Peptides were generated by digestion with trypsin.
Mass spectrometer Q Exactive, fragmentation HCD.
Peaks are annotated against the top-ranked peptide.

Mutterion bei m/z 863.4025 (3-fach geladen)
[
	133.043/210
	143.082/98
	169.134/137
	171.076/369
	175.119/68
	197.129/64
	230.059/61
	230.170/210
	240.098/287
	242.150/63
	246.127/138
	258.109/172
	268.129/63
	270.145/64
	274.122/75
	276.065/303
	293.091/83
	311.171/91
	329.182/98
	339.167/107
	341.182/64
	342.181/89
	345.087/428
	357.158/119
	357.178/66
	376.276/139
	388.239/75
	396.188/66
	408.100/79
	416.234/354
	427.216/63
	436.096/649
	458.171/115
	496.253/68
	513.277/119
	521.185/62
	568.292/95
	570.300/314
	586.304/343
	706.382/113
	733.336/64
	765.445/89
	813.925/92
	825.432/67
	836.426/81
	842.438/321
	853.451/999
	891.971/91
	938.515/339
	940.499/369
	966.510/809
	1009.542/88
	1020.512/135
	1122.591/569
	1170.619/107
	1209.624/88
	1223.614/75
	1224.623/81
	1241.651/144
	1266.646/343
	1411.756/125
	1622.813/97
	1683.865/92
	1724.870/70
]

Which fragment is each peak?
376.276 → y1
1170.619 → y7
1241.651 → y8
1411.756 → y10
706.382 → y10++
813.925 → y12++
1683.865 → y13
842.438 → y13++
891.971 → y14++
940.499 → y15++
1020.512 → y16++
276.065 → b2
436.096 → b3
765.445 → y4-NH3
1224.623 → y8-NH3
133.043 → a1
408.100 → a3
242.150 → int(GLA)
341.182 → int(PVGS)
357.158 → int(C(cam)PV)
230.170 → tag ion

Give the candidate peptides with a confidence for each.
C(cam)DC(cam)IC(cam)PVGSQGLAC(cam)EVSYRK(tmt)
Estimated probability: 0.99
Also possible: none close

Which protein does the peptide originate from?
Complement component C8 beta chain (C8B, P07358), residues 521 to 540.

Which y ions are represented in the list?
y1, y7, y8, y10, y12, y13, y14, y15 and y16.